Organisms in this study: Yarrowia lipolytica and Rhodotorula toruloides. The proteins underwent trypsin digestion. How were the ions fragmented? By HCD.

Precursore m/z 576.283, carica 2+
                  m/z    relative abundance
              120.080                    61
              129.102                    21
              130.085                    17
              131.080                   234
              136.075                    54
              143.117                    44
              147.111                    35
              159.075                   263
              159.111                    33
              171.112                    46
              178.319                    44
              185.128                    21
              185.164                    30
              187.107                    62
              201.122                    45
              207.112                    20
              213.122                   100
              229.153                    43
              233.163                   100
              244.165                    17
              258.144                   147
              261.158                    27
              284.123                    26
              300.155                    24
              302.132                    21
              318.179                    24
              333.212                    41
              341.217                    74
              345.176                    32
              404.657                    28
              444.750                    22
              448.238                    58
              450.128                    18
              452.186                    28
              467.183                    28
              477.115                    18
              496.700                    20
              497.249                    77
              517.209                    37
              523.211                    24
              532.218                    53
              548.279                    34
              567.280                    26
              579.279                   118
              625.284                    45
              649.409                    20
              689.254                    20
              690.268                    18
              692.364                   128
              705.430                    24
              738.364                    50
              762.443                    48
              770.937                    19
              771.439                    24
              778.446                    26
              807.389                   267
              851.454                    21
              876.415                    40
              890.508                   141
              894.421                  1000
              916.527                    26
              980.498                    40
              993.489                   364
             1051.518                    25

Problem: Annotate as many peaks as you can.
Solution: 129.102 -> y(1)-H2O+, 130.085 -> y(1)-NH3+, 131.080 -> a(2)+, 143.117 -> int. AV-CO, 147.111 -> y(1)+, 159.075 -> b(2)+, 159.111 -> int. VS-CO, 171.112 -> int. AV, 187.107 -> int. VS, 229.153 -> y(2)-NH3+, 258.144 -> b(3)+, 284.123 -> int. VSD-H2O, 302.132 -> int. VSD, 333.212 -> y(3)+, 345.176 -> b(4)+, 448.238 -> y(4)+, 497.249 -> y(9)++, 567.280 -> precursor-H2O++, 579.279 -> y(5)+, 692.364 -> y(6)+, 807.389 -> y(7)+, 876.415 -> y(8)-H2O+, 894.421 -> y(8)+, 993.489 -> y(9)+

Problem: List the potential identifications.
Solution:
  SAVSDIMDSVK	99%

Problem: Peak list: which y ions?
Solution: y1, y3, y4, y5, y6, y7, y8 and y9.

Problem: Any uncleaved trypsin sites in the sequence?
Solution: None.

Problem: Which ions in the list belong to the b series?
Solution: b2, b3 and b4.

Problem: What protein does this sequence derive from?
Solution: Exocyst complex component sec6 (Rt10032_c06g2588, A0A511KDW2, Rhodotorula toruloides), residues 746 to 756; it is shared, with other genes numbering 4.